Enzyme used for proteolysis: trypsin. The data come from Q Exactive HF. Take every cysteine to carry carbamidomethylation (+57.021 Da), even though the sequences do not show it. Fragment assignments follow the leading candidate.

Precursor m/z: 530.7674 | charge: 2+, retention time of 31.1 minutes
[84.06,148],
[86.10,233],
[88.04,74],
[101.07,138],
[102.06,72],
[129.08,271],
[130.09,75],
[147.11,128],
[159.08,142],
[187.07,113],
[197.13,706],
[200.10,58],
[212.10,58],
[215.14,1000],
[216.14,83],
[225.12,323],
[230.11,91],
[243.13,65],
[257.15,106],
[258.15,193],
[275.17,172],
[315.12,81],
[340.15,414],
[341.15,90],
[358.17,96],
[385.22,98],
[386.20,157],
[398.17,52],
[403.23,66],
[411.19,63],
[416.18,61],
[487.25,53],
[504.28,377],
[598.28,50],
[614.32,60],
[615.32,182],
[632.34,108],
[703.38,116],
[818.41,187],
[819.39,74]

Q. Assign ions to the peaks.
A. 147.11 y1 | 275.17 y2 | 403.23 y3 | 504.28 y4 | 632.34 y5 | 703.38 y6 | 818.41 y7 | 243.13 b2 | 358.17 b3 | 130.09 y1-NH3 | 258.15 y2-NH3 | 385.22 y3-H2O | 386.20 y3-NH3 | 487.25 y4-NH3 | 614.32 y5-H2O | 615.32 y5-NH3 | 225.12 b2-H2O | 340.15 b3-H2O | 411.19 b4-H2O | 102.06 a1 | 215.14 a2 | 159.08 int DA-CO | 187.07 int DA | 200.10 int AQ | 212.10 int QT-H2O | 230.11 int QT | 416.18 int DAQT | 86.10 L/I immonium | 88.04 D immonium | 101.07 Q immonium | 216.14 a2 iso1

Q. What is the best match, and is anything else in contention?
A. EIDAQTQQK
P(correct): 99%